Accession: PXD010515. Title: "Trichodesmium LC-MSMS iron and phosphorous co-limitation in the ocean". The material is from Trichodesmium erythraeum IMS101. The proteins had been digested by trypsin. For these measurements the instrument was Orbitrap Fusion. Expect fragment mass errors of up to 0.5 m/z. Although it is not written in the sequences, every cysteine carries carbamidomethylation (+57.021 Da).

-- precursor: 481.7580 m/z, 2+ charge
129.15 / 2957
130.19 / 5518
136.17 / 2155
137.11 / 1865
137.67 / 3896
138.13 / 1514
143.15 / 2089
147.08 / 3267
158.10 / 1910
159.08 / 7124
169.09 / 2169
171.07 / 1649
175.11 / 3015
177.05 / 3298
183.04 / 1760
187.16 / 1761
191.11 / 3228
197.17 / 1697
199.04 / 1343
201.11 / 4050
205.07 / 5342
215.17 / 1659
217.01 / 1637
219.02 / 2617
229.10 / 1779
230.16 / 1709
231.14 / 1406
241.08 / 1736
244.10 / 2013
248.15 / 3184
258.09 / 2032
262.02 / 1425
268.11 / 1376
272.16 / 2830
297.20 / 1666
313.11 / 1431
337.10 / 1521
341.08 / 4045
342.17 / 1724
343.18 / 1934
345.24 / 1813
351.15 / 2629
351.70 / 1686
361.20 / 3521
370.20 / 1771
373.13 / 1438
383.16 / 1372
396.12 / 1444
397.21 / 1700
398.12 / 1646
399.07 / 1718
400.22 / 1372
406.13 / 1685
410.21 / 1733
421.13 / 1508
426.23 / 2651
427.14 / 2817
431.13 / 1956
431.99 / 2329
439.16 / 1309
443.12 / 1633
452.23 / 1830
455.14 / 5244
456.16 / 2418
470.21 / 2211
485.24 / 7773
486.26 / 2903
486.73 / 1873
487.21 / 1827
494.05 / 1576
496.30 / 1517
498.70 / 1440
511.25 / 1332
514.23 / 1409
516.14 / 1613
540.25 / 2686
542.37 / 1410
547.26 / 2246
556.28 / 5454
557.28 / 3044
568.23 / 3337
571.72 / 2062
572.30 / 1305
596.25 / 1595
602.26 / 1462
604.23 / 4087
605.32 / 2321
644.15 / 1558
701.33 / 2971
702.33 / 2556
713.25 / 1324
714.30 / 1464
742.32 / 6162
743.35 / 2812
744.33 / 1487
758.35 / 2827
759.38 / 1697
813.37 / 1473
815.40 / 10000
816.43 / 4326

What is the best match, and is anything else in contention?
FGGPGWITK
ID confidence: 99%
Not ruled out: none in contention

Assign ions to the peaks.
* 815.40 = y8
* 159.08 = immonium W
* 205.07 = b2
* 604.23 = y5
* 361.20 = y3
* 177.05 = a2
* 147.08 = y1
* 248.15 = y2
* 701.33 = y6
* 758.35 = y7
* 547.26 = y4
* 244.10 = b3-18
* 343.18 = y3-18
* 759.38 = y7 M+1
* 602.26 = b6
* 262.02 = b3

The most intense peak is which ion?
The peak at m/z 815.40 comes from y8, that is, the last 8 residues (GGPGWITK), charge 1+.

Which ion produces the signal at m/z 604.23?
At m/z 604.23: y5, corresponding to the last 5 residues (GWITK), charge 1+.

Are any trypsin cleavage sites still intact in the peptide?
No.